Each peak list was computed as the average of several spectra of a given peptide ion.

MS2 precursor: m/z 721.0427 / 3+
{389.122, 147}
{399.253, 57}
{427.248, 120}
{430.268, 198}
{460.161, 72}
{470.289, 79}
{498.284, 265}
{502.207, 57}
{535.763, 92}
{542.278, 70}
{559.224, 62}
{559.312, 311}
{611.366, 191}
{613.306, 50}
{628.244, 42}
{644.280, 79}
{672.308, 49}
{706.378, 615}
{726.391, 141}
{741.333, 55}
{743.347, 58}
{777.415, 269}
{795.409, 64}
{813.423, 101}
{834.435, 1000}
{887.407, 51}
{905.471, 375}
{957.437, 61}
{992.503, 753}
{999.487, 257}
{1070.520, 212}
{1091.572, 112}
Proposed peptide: LAELALDSADAVSAGAFEALAR [0.99]
Mods: none | Monoisotopic mass: 2160.1063 Da | Bonds covered: 14 of 21 | Residues the ladder does not order: L1-L4, A9-D10, A19-R22
Ion assignments: 389.122 is int. DSAD, 399.253 is a4, 427.248 is b4, 430.268 is y4, 470.289 is a5, 498.284 is b5, 559.312 is y5, 611.366 is b6, 706.378 is y6, 726.391 is b7, 777.415 is y7, 795.409 is b8-18, 813.423 is b8, 834.435 is y8, 905.471 is y9, 992.503 is y10, 999.487 is b10, 1070.520 is b11, 1091.572 is y11

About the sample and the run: Sample source (organism): Zea mays. Fragmentation type: CID.